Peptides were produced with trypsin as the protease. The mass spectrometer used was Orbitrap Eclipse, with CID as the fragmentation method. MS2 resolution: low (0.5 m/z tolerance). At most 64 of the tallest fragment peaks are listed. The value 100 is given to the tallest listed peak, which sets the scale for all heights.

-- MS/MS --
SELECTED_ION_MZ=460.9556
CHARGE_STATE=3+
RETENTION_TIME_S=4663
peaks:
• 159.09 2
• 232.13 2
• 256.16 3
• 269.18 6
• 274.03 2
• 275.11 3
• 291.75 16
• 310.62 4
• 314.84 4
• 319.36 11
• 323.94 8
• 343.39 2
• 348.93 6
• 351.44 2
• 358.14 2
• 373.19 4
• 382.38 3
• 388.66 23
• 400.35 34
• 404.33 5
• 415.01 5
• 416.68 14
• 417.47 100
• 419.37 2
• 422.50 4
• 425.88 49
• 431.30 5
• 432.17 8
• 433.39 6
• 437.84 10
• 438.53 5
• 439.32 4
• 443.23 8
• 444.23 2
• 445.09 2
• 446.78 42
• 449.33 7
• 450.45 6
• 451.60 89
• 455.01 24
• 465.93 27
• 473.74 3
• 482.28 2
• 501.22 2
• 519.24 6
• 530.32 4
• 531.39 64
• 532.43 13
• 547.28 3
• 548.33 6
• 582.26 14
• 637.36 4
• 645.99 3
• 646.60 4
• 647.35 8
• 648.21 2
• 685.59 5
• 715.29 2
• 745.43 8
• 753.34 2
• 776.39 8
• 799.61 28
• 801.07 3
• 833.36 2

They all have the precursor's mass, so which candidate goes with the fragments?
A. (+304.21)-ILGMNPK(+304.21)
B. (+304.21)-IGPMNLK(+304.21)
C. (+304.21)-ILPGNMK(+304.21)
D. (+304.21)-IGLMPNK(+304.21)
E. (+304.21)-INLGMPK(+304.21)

Option C.

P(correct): 0.99
Ion assignments: 451.60 = y1, 531.39 = b2, 425.88 = y5(2+), 400.35 = b5(2+), 799.61 = b5, 465.93 = b6(2+), 455.01 = prec-H2O(3+), 291.75 = y2(2+), 582.26 = y2, 532.43 = b2+i, 685.59 = b4, 482.28 = y6(2+)